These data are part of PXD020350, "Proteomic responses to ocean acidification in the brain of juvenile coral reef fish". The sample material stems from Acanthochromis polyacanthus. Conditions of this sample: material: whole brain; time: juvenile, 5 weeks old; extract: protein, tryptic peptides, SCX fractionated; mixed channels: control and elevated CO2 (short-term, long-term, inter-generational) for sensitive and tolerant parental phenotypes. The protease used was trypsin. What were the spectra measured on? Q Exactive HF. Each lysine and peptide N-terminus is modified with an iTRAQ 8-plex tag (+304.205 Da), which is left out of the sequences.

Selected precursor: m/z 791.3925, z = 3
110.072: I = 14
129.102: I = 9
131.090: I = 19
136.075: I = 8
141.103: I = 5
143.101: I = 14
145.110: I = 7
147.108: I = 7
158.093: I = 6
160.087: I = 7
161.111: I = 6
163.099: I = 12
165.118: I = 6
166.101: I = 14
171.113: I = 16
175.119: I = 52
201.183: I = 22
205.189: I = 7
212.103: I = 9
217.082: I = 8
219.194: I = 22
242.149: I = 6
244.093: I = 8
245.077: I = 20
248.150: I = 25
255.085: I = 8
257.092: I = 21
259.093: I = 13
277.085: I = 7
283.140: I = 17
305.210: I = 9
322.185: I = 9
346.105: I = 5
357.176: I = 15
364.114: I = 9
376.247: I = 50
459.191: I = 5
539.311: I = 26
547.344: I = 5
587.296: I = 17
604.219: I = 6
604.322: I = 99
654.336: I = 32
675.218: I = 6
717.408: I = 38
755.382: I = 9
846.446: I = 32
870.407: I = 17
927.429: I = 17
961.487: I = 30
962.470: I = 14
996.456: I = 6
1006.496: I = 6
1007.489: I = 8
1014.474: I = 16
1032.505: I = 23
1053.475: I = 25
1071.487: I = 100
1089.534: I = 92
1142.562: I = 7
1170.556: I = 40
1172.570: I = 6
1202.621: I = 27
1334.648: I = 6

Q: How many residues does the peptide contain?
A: 20 residues in total.

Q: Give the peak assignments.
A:
175.12: y1 +R
322.19: y2 +F
604.32: y5 +PNA
717.41: y6 +L
846.45: y7 +E
961.49: y8 +D
1032.51: y9 +A
1089.53: y10 +G
1202.62: y11 +I
376.25: b1 +A
539.31: b2 +Y
654.34: b3 +D
755.38: b4 +T
870.41: b5 +D
927.43: b6 +G
1014.47: b7 +S
1071.49: b8 +G
1170.56: b9 +V
158.09: y1-NH3
587.30: y5-NH3
996.46: b7-H2O
1053.48: b8-H2O
1142.56: a9
171.11: IG internal
212.10: PN internal
217.08: DT internal
242.15: IGA internal
244.09: GAD internal
245.08: DE internal
283.14: PNA internal
357.18: IGAD internal
136.08: Y immonium
305.21: intact tag

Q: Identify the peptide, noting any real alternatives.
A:
#1 AYDTDGSGVIGADELPNAFR (0.99)